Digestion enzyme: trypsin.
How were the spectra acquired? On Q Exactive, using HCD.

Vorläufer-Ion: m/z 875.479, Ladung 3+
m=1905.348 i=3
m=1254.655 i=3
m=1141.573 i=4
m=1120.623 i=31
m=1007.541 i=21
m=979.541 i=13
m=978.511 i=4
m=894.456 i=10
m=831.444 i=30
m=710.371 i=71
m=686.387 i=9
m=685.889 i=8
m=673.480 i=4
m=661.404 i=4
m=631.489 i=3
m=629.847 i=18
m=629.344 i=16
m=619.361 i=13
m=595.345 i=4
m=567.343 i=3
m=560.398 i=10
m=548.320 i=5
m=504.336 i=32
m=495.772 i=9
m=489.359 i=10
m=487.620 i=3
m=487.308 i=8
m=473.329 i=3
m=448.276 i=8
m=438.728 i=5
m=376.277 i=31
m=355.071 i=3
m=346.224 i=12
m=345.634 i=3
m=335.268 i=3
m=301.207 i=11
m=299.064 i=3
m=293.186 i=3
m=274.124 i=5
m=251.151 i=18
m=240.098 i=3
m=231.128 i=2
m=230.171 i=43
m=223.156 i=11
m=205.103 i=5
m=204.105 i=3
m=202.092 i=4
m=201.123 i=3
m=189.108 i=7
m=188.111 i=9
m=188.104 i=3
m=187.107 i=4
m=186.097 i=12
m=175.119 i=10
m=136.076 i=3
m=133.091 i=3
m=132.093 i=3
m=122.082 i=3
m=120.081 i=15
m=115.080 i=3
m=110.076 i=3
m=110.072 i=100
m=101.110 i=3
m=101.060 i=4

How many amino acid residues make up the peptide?
The peptide is 18 residues long.

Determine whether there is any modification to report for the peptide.
Yes - a TMT 6/10/11-plex tag on the N-terminus and a TMT 6/10/11-plex tag on K18.

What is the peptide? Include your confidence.
(+229.16)-AFFDPSLLHLLYFPDDQK(+229.16), near certain

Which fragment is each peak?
{"110.07": "imm(H)", "710.37": "b4", "230.17": "tag ion", "504.34": "y2", "1120.62": "b8", "376.28": "y1", "831.44": "y5", "1007.54": "b7", "251.15": "LH internal", "629.85": "b9^2+ iso1", "629.34": "b9^2+", "120.08": "imm(F)", "619.36": "y3", "979.54": "a7", "301.21": "b1", "223.16": "LH-CO internal", "894.46": "b6", "686.39": "b10^2+ iso1", "448.28": "b2", "487.31": "y2-NH3", "685.89": "b10^2+", "548.32": "PSLLH internal", "978.51": "y6", "1141.57": "y7", "661.40": "PSLLHL internal", "595.35": "b3", "136.08": "imm(Y)", "1254.66": "y8", "201.12": "SL internal"}